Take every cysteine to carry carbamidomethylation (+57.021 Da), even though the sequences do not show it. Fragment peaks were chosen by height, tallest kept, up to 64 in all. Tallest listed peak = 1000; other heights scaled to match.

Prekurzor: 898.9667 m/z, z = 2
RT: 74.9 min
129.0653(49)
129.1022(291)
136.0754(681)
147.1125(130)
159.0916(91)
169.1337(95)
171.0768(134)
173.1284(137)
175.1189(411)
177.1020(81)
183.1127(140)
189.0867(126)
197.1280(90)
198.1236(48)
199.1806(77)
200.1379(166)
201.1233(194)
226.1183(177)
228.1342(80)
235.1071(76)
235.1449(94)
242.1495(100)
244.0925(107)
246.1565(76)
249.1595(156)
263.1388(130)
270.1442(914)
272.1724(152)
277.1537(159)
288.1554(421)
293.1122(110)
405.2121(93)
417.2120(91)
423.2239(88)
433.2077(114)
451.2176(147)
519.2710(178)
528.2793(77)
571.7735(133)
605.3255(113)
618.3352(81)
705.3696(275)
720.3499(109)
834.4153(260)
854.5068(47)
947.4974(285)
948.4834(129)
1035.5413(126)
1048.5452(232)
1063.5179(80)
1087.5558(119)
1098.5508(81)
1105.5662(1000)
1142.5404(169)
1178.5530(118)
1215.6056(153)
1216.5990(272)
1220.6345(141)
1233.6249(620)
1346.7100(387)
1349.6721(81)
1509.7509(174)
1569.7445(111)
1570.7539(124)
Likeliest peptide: STVYLQGTIESVCLAR
ID confidence: confident
Modified residues: only the fixed ones
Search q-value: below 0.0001
From protein: Protein bicaudal C homolog 1 (BICC1, Q9H694)
Residues the ladder does not order: S1-T2, C13-L14
Assigned peaks:
  175.1189 y(1) +R
  246.1565 y(2) +A
  519.2710 y(4) +CL
  618.3352 y(5) +V
  705.3696 y(6) +S
  834.4153 y(7) +E
  947.4974 y(8) +I
  1048.5452 y(9) +T
  1105.5662 y(10) +G
  1233.6249 y(11) +Q
  1346.7100 y(12) +L
  189.0867 b(2) +ST
  288.1554 b(3) +V
  451.2176 b(4) +Y
  1087.5558 y(10)-H2O
  1215.6056 y(11)-H2O
  1216.5990 y(11)-NH3
  171.0768 b(2)-H2O
  270.1442 b(3)-H2O
  433.2077 b(4)-H2O
  423.2239 a(4)
  173.1284 internal-TV-CO
  183.1127 internal-TV-H2O
  201.1233 internal-TV
  235.1449 internal-VY-CO
  242.1495 internal-LQ
  249.1595 internal-YL-CO
  263.1388 internal-VY
  277.1537 internal-YL
  405.2121 internal-YLQ
  136.0754 immonium Y

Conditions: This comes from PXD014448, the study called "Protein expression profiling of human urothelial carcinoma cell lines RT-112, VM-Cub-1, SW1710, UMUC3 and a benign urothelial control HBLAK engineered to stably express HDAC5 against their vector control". The analysed material came from Homo sapiens. Enzyme used for proteolysis: trypsin. Instrument used: Q Exactive. Fragmentation used: HCD.